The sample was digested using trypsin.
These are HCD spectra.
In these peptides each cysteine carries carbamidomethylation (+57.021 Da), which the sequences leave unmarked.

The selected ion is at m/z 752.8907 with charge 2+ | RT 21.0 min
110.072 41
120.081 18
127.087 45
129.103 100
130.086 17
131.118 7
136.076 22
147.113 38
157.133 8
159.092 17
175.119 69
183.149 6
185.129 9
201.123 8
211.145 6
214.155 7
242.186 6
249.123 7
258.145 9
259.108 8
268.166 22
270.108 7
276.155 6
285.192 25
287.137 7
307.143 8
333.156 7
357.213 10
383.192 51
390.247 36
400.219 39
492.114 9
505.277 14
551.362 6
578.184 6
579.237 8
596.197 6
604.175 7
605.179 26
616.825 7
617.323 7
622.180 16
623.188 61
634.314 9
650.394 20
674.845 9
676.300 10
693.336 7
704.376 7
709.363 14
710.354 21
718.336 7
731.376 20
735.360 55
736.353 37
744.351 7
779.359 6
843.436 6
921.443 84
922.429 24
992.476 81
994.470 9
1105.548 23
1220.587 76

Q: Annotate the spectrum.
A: y1 (175.12), y3 (390.25), y4 (505.28), y5 (634.31), y6 (735.36), y7 (921.44), y8 (992.48), y9 (1105.55), y10 (1220.59), y11 2+ (674.85), b2 (285.19), b3 (400.22), y6-NH3 (718.34), b2-NH3 (268.17), b3-NH3 (383.19), a1 (129.10), internal IA-CO (157.13), internal IA (185.13), internal KDI (357.21), immonium W (159.09)

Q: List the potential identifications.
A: [Carbamyl]-IKDIAWTEDSKR, 0.99

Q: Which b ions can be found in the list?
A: b2 and b3.